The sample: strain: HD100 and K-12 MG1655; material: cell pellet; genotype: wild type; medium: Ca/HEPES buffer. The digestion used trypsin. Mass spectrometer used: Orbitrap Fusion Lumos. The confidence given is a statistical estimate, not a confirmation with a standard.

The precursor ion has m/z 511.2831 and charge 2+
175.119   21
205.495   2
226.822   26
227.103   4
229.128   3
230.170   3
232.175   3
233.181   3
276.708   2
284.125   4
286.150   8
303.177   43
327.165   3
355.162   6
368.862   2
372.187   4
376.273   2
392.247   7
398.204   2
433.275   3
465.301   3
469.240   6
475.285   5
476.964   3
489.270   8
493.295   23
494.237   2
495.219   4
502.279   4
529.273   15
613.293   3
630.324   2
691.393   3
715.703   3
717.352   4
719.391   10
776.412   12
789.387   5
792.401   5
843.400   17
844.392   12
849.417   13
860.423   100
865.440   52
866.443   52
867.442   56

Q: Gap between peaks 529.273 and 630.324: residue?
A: Between the peaks lies a gap of 101.051, matching threonine (T), for which the residue mass is 101.048.

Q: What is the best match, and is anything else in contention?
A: [TMTpro]-STPEGAR, probability 98%

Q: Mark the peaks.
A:
175.119: y(1)
229.128: y(2)-NH3
284.125: int. PEG
286.150: y(3)-NH3
303.177: y(3)
355.162: int. PEGA
392.247: b(1)
465.301: a(2)
475.285: b(2)-H2O
493.295: b(2)
502.279: precursor-H2O++
529.273: y(5)
613.293: y(6)-NH3
630.324: y(6)
691.393: a(4)
719.391: b(4)
776.412: b(5)

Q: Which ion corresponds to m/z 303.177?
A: The m/z 303.177 peak is y(3), meaning the last 3 residues (GAR), charge 1+.